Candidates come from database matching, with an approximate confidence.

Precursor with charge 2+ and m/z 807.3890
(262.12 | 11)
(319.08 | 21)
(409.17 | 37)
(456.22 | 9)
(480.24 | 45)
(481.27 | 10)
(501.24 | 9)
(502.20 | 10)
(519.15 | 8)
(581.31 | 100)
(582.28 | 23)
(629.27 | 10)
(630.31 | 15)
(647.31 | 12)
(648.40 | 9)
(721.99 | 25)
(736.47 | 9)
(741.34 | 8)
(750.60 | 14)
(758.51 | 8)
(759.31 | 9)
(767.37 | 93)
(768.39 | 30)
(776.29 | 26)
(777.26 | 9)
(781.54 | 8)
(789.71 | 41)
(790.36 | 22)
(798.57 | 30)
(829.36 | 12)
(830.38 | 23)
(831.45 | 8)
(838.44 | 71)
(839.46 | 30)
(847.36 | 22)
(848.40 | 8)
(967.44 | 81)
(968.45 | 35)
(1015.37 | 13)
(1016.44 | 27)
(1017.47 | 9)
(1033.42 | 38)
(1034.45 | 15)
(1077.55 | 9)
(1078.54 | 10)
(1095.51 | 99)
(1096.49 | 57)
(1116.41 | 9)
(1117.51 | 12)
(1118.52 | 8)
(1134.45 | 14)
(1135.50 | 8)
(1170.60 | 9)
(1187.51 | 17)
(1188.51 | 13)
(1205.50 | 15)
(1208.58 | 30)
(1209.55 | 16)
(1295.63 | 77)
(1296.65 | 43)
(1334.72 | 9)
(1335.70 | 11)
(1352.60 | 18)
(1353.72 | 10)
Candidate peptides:
1. NGFSLQEAWTAFSR | near certain, 99%
Chemical formula: C73H104N20O22
Error: +0.0 ppm
Matched intensity: 90%
Stretches of unproven order: S13-R14
Fragment annotation: 262.12 [y2], 319.08 [b3], 409.17 [y3], 480.24 [y4], 481.27 [y4 iso1], 501.24 [b5-18], 502.20 [b5-17], 519.15 [b5], 581.31 [y5], 582.28 [y5 iso1], 629.27 [b6-18], 630.31 [b6-17], 647.31 [b6], 721.99 [y12(2+)], 741.34 [y13-18(2+)], 750.60 [y13(2+)], 758.51 [b7-18], 759.31 [b7-17], 767.37 [y6], 768.39 [y6 iso1], 776.29 [b7], 777.26 [b7 iso1], 798.57 [parent-18(2+)], 829.36 [b8-18], 830.38 [b8-17], 831.45 [b8-17 iso1], 838.44 [y7], 839.46 [y7 iso1], 847.36 [b8], 848.40 [b8 iso1], 967.44 [y8], 968.45 [y8 iso1], 1015.37 [b9-18], 1016.44 [b9-17], 1017.47 [b9-17 iso1], 1033.42 [b9], 1034.45 [b9 iso1], 1095.51 [y9], 1096.49 [y9 iso1], 1116.41 [b10-18], 1117.51 [b10-17], 1118.52 [b10-17 iso1], 1134.45 [b10], 1135.50 [b10 iso1], 1187.51 [b11-18], 1205.50 [b11], 1208.58 [y10], 1209.55 [y10 iso1], 1295.63 [y11], 1296.65 [y11 iso1], 1352.60 [b12], 1353.72 [b12 iso1]

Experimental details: Experimental condition: run type: fraction series; organism: Methanosaeta and Candidatus Velamenicoccus archaeovorus (enrichment culture); material: cells; medium: methanogenic medium with limonene as carbon source; extract: 10 000 S pellet (10kS cells); fraction: gel slice 01. The peptides come from proteins digested with trypsin. Recorded with CID fragmentation (instrument: LTQ Orbitrap Velos). Fragment tolerance: 0.5 m/z.